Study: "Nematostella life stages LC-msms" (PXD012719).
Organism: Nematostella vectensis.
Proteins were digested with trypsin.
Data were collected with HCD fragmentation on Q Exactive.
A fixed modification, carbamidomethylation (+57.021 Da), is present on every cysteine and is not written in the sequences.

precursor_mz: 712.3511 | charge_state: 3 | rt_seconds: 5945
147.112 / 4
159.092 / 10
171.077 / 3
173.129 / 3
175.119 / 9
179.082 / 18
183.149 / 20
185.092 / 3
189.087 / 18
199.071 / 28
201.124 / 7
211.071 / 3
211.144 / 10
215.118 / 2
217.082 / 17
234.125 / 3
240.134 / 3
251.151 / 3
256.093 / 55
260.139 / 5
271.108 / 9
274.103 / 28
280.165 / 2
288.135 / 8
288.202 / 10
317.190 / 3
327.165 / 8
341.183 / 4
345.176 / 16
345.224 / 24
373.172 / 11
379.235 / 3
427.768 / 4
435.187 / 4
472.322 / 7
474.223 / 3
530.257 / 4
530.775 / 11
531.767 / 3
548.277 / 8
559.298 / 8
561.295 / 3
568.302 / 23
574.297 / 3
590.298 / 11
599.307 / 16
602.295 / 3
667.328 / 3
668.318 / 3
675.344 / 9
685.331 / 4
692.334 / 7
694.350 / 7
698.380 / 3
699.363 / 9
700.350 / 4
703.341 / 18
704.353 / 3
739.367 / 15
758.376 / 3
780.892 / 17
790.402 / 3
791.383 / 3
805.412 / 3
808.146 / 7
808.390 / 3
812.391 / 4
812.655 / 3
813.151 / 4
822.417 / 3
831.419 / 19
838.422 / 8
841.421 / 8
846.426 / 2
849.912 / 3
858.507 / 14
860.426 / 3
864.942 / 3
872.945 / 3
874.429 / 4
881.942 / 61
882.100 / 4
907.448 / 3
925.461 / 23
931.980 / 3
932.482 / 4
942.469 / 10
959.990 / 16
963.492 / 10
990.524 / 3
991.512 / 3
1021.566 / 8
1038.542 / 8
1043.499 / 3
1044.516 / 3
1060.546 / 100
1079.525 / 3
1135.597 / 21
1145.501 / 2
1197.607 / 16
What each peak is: 173.129 = internal VT-CO, 175.119 = y1, 189.087 = a2, 199.071 = b2-H2O, 201.124 = internal VT, 217.082 = b2, 251.151 = internal LH, 256.093 = b3-H2O, 274.103 = b3, 345.176 = a4, 345.224 = y3, 373.172 = b4, 474.223 = b5, 530.775 = y10^2+, 561.295 = y5, 590.298 = y11-H2O^2+, 599.307 = y11^2+, 692.334 = y6, 699.363 = y13^2+, 780.892 = y14^2+, 822.417 = y15-H2O^2+, 831.419 = y15^2+, 872.945 = y16-H2O^2+, 881.942 = y16^2+, 959.990 = y18^2+, 963.492 = y9, 1060.546 = y10, 1197.607 = y11
Likeliest peptide: DTGVTTYSLHPGTIMTDLGR [near certain]
Mods: none
Mass error: -2.3 ppm
Matched intensity: 54%
Backbone bonds with an ion: 13 of 19
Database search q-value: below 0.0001
Protein: Uncharacterized protein (NEMVEDRAFT_v1g190533, A7SJM9)
Protein positions: 219-238
Protein's organism: Nematostella vectensis
Precursor neutral mass: 2134.031 Da